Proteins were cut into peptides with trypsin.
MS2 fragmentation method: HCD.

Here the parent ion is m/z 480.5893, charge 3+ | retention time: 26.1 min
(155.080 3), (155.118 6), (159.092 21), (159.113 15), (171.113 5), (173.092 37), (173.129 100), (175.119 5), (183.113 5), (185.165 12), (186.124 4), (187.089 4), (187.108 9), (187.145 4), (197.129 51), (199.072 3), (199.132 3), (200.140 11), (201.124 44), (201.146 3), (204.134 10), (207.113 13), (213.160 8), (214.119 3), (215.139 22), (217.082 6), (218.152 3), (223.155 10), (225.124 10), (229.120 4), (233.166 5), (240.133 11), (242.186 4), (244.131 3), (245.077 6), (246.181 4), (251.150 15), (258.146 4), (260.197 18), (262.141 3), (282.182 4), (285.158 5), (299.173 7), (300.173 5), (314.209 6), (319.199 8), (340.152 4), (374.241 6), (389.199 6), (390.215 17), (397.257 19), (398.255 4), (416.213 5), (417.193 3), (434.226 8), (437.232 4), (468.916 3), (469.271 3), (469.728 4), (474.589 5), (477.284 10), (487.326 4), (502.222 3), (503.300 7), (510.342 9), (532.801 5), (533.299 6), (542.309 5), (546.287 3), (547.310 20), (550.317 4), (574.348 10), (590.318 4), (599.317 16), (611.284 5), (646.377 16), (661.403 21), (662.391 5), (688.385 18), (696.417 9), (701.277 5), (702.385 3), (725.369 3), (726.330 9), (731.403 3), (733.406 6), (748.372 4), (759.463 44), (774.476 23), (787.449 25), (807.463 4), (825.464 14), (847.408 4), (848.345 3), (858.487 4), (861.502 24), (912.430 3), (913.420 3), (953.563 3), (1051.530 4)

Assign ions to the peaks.
imm. W	159.09
y3(2+)	199.13
a2	215.14
b2-H2O	225.12
y2-H2O	242.19
y2	260.20
b3-H2O	340.15
y3	397.26
p-H2O(3+)	474.59
y7(2+)	477.28
y4	510.34
y8-H2O(2+)	532.80
y8-H2O(2+) 13C	533.30
y9-H2O(2+)	590.32
y9(2+)	599.32
y5	696.42
b6-H2O	726.33
y6	825.46
y7	953.56

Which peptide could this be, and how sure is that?
- ELDEKEWIHIK [very high]
Likely co-fragmented peptide: TVLVIDTAK, charge 2, m/z 480.29; its peaks: b2 201.12, y2 218.15, b3 314.21, y3 319.20, y4 434.23, y5 547.31, y6 646.38, y7 759.46